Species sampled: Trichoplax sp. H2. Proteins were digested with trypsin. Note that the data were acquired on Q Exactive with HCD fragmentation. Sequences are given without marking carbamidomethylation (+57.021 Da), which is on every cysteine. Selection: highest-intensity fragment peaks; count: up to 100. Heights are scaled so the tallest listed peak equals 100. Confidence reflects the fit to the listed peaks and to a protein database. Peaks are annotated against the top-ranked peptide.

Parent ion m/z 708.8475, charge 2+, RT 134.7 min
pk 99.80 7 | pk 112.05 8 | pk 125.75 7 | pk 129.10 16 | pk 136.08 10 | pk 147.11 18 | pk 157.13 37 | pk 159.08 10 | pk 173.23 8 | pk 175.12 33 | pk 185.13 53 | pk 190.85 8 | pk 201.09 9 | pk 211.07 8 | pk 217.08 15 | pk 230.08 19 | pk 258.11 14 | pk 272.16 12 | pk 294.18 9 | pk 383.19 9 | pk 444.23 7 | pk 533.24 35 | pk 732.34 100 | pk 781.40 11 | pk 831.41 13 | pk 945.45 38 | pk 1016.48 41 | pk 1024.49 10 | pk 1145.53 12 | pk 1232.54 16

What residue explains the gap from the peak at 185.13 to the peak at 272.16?
Gap 87.03: serine (S), residue mass 87.03.

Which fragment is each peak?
{"y(6)": 732.34, "b(2)": 185.13, "y(9)": 1016.48, "y(8)": 945.45, "a(2)": 157.13, "y(4)": 533.24, "y(1)": 175.12, "int(SE)": 217.08, "y(7)": 831.41, "b(3)": 272.16, "y(10)": 1145.53, "int(AS)": 159.08, "b(4)-H2O": 383.19, "int(EA)": 201.09}

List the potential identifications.
1) LASEANVAQGWDR: 99%